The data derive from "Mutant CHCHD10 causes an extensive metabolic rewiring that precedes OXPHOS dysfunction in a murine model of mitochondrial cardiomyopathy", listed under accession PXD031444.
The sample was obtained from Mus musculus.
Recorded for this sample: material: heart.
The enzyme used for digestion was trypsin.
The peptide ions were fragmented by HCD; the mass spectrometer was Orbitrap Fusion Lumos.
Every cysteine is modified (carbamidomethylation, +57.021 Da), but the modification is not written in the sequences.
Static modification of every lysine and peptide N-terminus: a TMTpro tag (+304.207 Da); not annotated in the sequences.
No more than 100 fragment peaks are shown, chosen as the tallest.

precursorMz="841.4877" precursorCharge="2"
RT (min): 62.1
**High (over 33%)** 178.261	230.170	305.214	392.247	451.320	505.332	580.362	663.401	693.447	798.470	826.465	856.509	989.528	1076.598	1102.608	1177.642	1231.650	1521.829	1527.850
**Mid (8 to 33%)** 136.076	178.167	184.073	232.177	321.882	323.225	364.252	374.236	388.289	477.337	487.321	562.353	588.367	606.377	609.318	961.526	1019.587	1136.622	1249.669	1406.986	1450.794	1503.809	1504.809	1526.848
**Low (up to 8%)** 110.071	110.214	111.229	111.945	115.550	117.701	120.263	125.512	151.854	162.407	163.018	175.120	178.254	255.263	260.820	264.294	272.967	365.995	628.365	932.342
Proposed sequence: SITGYYLEK
ID confidence: 0.99
Next best: none found
Modified residues: only the fixed ones; Precursor error: +1.5 ppm; Intensity explained: 63%; Protein match: Titin (Ttn, A2ASS6); Location: 20215-20223; Organism: Mus musculus
Fragment matches:
136.076	imm(Y)
305.214	intact tag
364.252	a1
392.247	b1
451.320	y1
477.337	a2
487.321	b2-H2O
505.332	b2
562.353	y2-H2O
580.362	y2
588.367	b3-H2O
606.377	b3
663.401	b4
693.447	y3
798.470	a5
826.465	b5
856.509	y4
961.526	a6
989.528	b6
1019.587	y5
1076.598	y6
1102.608	b7
1177.642	y7
1231.650	b8